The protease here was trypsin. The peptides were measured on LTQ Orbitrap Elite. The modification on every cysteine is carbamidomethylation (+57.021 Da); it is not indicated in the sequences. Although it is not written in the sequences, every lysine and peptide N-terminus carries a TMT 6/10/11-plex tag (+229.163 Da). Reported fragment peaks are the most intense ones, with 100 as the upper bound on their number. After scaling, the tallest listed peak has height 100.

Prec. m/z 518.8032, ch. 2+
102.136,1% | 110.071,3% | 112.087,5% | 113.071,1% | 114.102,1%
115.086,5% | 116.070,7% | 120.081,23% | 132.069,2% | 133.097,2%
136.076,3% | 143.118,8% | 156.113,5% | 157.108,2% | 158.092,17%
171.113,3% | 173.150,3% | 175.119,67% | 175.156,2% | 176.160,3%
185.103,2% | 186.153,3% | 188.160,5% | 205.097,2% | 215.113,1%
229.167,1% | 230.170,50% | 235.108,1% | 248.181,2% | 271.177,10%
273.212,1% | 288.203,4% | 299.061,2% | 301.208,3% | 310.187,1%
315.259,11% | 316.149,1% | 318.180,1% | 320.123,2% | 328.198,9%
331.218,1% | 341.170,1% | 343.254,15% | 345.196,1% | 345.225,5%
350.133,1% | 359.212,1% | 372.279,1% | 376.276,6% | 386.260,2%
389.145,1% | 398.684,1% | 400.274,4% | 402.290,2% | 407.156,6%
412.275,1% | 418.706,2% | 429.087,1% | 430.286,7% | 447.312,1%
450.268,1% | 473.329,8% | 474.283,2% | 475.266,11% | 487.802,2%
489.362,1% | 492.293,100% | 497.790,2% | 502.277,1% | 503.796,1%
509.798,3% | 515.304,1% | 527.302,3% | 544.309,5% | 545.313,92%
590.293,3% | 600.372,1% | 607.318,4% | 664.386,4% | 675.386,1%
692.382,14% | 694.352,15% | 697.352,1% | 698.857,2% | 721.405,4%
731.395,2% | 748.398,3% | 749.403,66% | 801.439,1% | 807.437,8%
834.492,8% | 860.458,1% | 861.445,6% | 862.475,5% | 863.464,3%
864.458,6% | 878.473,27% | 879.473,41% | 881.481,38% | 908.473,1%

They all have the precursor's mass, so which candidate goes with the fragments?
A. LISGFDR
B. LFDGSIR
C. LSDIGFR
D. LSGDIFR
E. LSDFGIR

E: LSDFGIR.

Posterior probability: 99%
Marked peaks: [(112.087, "Imm-R-17"), (120.081, "Imm-F"), (143.118, "GI-28 internal"), (157.108, "y1-18"), (158.092, "y1-17"), (171.113, "GI internal"), (175.119, "y1"), (205.097, "FG internal"), (230.170, "intact tag"), (271.177, "y2-17"), (288.203, "y2"), (315.259, "a1"), (318.180, "FGI internal"), (320.123, "DFG internal"), (328.198, "y3-17"), (343.254, "b1"), (345.225, "y3"), (350.133, "SDF internal"), (402.290, "a2"), (407.156, "SDFG internal"), (412.275, "b2-18"), (430.286, "b2"), (474.283, "y4-18"), (475.266, "y4-17"), (492.293, "y4"), (509.798, "prec-18^2"), (527.302, "b3-18"), (545.313, "b3"), (590.293, "y5-17"), (607.318, "y5"), (664.386, "a4"), (692.382, "b4"), (694.352, "y6"), (721.405, "a5"), (731.395, "b5-18"), (749.403, "b5")]